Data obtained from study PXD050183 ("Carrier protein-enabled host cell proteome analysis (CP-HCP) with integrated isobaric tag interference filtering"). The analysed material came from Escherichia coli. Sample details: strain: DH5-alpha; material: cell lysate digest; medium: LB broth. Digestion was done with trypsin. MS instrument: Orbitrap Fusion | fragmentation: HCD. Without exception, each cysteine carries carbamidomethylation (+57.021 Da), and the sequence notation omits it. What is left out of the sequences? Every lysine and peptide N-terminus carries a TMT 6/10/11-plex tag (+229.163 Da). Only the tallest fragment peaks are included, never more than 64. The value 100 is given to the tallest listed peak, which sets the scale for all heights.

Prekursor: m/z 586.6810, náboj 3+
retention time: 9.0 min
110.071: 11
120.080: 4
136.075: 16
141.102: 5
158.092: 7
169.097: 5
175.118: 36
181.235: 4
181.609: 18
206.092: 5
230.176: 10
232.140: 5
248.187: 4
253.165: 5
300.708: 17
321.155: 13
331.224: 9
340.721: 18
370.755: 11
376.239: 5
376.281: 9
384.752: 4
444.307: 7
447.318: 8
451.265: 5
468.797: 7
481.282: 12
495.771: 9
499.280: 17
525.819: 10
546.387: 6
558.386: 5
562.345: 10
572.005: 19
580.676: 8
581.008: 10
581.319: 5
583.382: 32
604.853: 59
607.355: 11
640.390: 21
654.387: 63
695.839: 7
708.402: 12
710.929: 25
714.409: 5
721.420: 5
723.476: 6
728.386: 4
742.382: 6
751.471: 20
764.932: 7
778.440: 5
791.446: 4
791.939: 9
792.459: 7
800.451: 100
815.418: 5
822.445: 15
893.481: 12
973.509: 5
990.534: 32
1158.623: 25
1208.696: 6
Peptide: TLRPAPANTGVIYR [confident, 99%]
Elemental formula: C76[13C]4H133N22[15N]O21 | Calculated mass: 1757.0151 Da | Mass error: +3.5 ppm | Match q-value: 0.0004 | Neutral mass: 1757.021 Da | Stretches of unproven order: P4-A5
Labelled peaks: b11(2+) 654.39, b10(2+) 604.85, y1 175.12, b3-NH3 583.38, y9 990.53, y11 1158.62, b12(2+) 710.93, b5-NH3 751.47, b4-NH3(2+) 340.72, b3(2+) 300.71, Y immonium 136.08, y7 822.45, y2-NH3 321.16, y6 708.40, y8 893.48, y5 607.36, prec-NH3(3+) 581.01, b8(2+) 525.82, b1 331.22, y9(2+) 495.77, prec-H2O(3+) 580.68, y1-NH3 158.09, b7(2+) 468.80, b2 444.31, b13(2+) 792.46, b10 1208.70, b5-NH3(2+) 376.24, int. PA 169.10, int. PA-CO 141.10, y3 451.27, y13(2+) 714.41, y9-NH3 973.51, b5(2+) 384.75